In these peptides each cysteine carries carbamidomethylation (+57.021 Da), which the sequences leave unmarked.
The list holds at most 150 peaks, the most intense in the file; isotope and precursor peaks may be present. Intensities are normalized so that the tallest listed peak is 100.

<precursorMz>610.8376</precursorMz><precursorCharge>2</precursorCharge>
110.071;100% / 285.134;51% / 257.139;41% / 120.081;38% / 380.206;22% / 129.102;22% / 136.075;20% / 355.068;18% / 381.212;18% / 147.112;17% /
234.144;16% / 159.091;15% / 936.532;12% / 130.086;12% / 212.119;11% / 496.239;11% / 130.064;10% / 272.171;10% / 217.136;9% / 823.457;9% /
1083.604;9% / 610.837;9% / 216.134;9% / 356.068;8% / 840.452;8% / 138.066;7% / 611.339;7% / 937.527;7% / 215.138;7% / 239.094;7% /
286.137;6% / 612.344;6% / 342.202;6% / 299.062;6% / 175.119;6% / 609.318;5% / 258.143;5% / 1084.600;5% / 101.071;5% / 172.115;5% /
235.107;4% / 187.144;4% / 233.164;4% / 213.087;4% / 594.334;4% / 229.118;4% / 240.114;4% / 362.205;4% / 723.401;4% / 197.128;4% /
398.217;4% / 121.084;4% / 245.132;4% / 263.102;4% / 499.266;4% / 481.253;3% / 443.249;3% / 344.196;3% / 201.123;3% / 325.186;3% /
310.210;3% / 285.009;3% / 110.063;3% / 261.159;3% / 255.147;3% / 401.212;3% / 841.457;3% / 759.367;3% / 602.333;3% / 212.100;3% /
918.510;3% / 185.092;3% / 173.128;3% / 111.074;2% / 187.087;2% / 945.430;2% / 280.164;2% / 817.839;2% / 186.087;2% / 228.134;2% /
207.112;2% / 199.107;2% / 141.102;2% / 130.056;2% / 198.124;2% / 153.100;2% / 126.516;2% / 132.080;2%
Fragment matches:
Imm-H	110.071
Imm-H+i	111.074
Imm-F	120.081
Imm-F+i	121.084
y1-H2O	129.102
y1-NH3	130.086
y1	147.112
LT-CO internal	187.144
LT-H2O internal	197.128
LD-CO internal	201.123
FS-CO internal	207.112
LT internal	215.138
y2-H2O	216.134
LD internal	229.118
FL-CO internal	233.164
y2	234.144
FS internal	235.107
a2	257.139
a2+i	258.143
FL internal	261.159
DF internal	263.102
b2	285.134
b2+i	286.137
LLD internal	342.202
FLT-H2O internal	344.196
FLT internal	362.205
b3-H2O	380.206
b3	398.217
TLLD internal	443.249
b4-H2O	481.253
y4	496.239
b4	499.266
b5-H2O	594.334
precursor^2	610.837
precursor^2+i	611.339
y7	823.457
b7	840.452
b7+i	841.457
y8	936.532
y9	1083.604
y9+i	1084.600
Candidate: HFLTLLDFSK
Estimated probability: 0.99
Theoretical neutral mass: 1219.6601 Da | Bond coverage: 8 of 9 | Order not shown by the fragments: none

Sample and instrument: Cleavage enzyme: trypsin. Spectra from Q Exactive, fragmentation method HCD.